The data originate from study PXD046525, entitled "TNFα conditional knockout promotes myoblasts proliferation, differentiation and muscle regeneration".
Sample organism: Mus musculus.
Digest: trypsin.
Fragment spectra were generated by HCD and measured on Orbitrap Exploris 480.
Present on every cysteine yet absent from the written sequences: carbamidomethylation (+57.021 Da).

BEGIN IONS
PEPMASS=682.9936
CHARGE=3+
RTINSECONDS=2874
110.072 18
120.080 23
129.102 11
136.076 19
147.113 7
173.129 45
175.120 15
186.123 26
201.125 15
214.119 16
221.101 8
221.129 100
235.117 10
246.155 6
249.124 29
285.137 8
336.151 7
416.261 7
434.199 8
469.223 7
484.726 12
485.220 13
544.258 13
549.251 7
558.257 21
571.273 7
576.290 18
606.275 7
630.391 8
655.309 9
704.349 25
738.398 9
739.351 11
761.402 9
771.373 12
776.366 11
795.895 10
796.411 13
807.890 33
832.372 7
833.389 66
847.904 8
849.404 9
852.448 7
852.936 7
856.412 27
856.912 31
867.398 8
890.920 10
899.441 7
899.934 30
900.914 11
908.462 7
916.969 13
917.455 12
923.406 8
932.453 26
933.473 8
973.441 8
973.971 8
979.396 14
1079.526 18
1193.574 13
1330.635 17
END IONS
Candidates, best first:
1. TFSPHFHNFVEQCLQR [99%]
Mods: only the fixed ones
Monoisotopic mass: 2045.9530 Da
Precursor error: +2.9 ppm
Intensity explained: 60%
Bonds covered: 14 of 15
Taxon: Mus musculus
Assignments: H immonium = 110.07, F immonium = 120.08, y1 = 175.12, a2 = 221.13, internal-PH = 235.12, b2 = 249.12, internal-HF = 285.14, b3 = 336.15, y3 = 416.26, internal-FSPH = 469.22, b8^2+ = 484.73, b9-18^2+ = 549.25, b9^2+ = 558.26, y13^3+ = 571.27, y4 = 576.29, y5 = 704.35, y11^2+ = 739.35, y12^2+ = 807.89, y6 = 833.39, y13-17^2+ = 847.90, y13^2+ = 856.41, y13^2+ isotope = 856.91, y14-18^2+ = 890.92, y14^2+ = 899.93, y7 = 932.45, y15^2+ = 973.44, y8 = 1079.53, y9 = 1193.57, y10 = 1330.64